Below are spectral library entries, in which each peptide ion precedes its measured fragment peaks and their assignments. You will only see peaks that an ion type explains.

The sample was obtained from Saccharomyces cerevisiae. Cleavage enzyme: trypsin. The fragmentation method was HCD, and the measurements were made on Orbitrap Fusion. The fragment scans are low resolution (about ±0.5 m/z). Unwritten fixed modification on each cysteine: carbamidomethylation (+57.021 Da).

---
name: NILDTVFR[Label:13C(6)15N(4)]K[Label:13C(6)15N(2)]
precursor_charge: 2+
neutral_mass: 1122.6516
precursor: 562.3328
mass: [120.1,155.0,200.1,211.0,228.1,341.1,456.3,468.3,553.5,668.4,783.4,784.4,896.5,897.4]
rel_int: [43,13,100,10,43,13,15,9,17,25,33,14,76,26]
ann: ["F immonium","y(1)","a(2)","b(2)-17","b(2)","b(3)","b(4)","y(3)","prec-18(2+)","y(5)","y(6)","y(6) 13C","y(7)","y(7) 13C"]
Estimated probability: 0.98